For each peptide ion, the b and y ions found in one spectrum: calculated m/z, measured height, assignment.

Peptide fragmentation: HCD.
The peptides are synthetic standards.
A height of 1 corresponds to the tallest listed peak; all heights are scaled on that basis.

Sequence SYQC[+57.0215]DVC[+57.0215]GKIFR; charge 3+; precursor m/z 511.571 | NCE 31
1154.5446|0.03 y9
994.5139|0.19 y8
879.4869|0.17 y7
780.4185|0.54 y6
723.3369|0.03 y11^2
641.8052|0.39 y10^2
620.3879|0.41 y5
577.7759|1.00 y9^2
563.3664|0.07 y4
497.7606|0.39 y8^2
440.2471|0.32 y7^2
435.2714|0.24 y3
390.7129|0.32 y6^2
379.1612|0.03 b3
322.1874|0.17 y2
310.6976|0.03 y5^2
251.1026|0.22 b2
175.1190|0.12 y1

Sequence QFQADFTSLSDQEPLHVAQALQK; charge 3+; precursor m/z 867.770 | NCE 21
1164.0687|0.63 b21^2
1163.5873|0.42 y21^2
1104.6523|0.05 y10
1099.5580|0.58 y20^2
1064.0394|0.68 y19^2
1006.5260|0.68 y18^2
932.9918|1.00 y17^2
882.4680|0.89 y16^2
838.9520|0.32 y15^2
782.4099|0.68 y14^2
738.8939|0.16 y13^2
681.3804|0.11 y12^2
590.2569|0.05 b5
552.8298|0.16 y10^2
475.2299|0.11 b4
404.1928|0.16 b3
276.1343|0.26 b2

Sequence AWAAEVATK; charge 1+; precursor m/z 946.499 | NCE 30
800.3937|0.14 b8
699.3461|0.34 b7
689.3828|0.34 y7
628.3090|0.55 b6
618.3457|0.37 y6
547.3086|0.23 y5
529.2405|0.68 b5
418.2660|0.68 y4
400.1979|0.56 b4
329.1608|1.00 b3
319.1976|0.70 y3
258.1237|0.49 b2
248.1605|0.16 y2
147.1128|0.14 y1

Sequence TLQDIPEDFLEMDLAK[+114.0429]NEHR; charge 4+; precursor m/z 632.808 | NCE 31
1356.6324|0.02 y10
1227.5898|0.05 y9
1096.5494|0.09 y8
1059.4993|0.10 b9
981.5225|0.09 y7
979.4573|0.35 y15^2
930.9309|0.16 y14^2
912.4309|0.12 b8
868.4384|0.19 y6
866.4096|0.34 y13^2
808.8961|0.18 y12^2
797.4039|0.19 b7
735.3619|0.58 y11^2
678.8199|1.00 y10^2
668.3614|0.03 b6
653.3073|0.53 y15^3
614.2986|0.54 y9^2
571.3086|0.36 b5
555.2634|0.16 y4
548.7783|0.22 y8^2
539.5999|0.02 y12^3
491.2649|0.18 y7^2
490.5770|0.02 y11^3
458.2245|0.32 b4
441.2205|0.07 y3
434.7228|0.07 y6^2
399.2043|0.06 y5^2
343.1976|0.07 b3
312.1779|0.09 y2
215.1390|0.21 b2
175.1190|0.12 y1

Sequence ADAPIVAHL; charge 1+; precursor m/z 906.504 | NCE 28
775.4097|0.53 b8
720.4403|0.74 y7
649.4032|0.36 y6
638.3508|0.32 b7
567.3137|0.31 b6
468.2453|0.26 b5
439.2664|0.38 y4
355.1612|0.14 b4
340.1979|0.60 y3
269.1608|1.00 y2

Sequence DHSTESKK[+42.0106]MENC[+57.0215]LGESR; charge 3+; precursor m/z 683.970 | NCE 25
1095.4558|0.05 y9
964.4153|0.04 y8
899.4089|1.00 y15^2
894.8800|0.18 b15^2
855.8929|0.24 y14^2
835.3727|0.12 y7
805.3691|0.11 y13^2
801.8480|0.04 b13^2
745.3060|0.09 b12^2
740.8478|0.10 y12^2
633.2843|0.05 y10^2
608.2692|0.05 b10^2
561.2991|0.03 y5
543.7479|0.04 b9^2
448.2150|0.17 y4
340.1252|0.04 b3
262.1510|0.13 y2
253.0931|0.49 b2

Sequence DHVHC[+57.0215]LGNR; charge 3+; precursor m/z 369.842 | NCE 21
649.2511|0.10 b5
619.2980|0.42 y5
496.7458|0.04 y8^2
489.2205|0.26 b4
459.2674|0.50 y4
428.2163|0.48 y7^2
381.6712|0.10 b6^2
378.6821|0.24 y6^2
352.1616|0.22 b3
346.1833|1.00 y3
325.1292|0.34 b5^2
310.1527|0.38 y5^2
253.0931|0.34 b2
245.1139|0.24 b4^2
230.1373|0.04 y4^2
175.1190|0.06 y1

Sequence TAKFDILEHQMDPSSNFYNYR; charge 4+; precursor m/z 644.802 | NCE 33
1429.6780|0.08 b12
1183.6106|0.02 b10
1055.5520|0.05 b9
1050.4640|0.02 y8
963.4319|0.12 y7
918.4931|0.05 b8
907.9225|0.04 b16^2
876.3999|0.20 y6
850.9011|0.04 b15^2
807.3851|0.07 b14^2
789.4505|0.06 b7
763.8690|0.04 b13^2
762.3569|0.39 y5
715.3427|0.73 b12^2
676.3665|0.10 b6
657.8292|0.04 b11^2
615.2885|1.00 y4
592.3090|0.19 b10^2
563.2824|0.10 b5
528.2797|0.05 b9^2
477.2309|0.02 b12^3
452.2252|0.58 y3
448.2554|0.11 b4
381.6821|0.03 y5^2
338.1823|0.12 y2
308.1479|0.02 y4^2
301.1870|0.05 b3
282.1448|0.02 b5^2
175.1190|0.18 y1
173.0921|0.06 b2

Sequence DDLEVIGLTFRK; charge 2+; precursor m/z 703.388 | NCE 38
1175.7147|0.02 y10
1062.6306|0.27 y9
933.5880|0.54 y8
834.5196|0.92 y7
721.4355|1.00 y6
664.4141|0.12 y5
572.2562|0.09 b5
551.3300|0.16 y4
531.8190|0.01 y9^2
473.1878|0.54 b4
467.2976|0.02 y8^2
450.2823|0.06 y3
417.7634|0.03 y7^2
361.2214|0.02 y6^2
344.1452|0.61 b3
303.2139|0.04 y2
231.0612|0.33 b2
147.1128|0.02 y1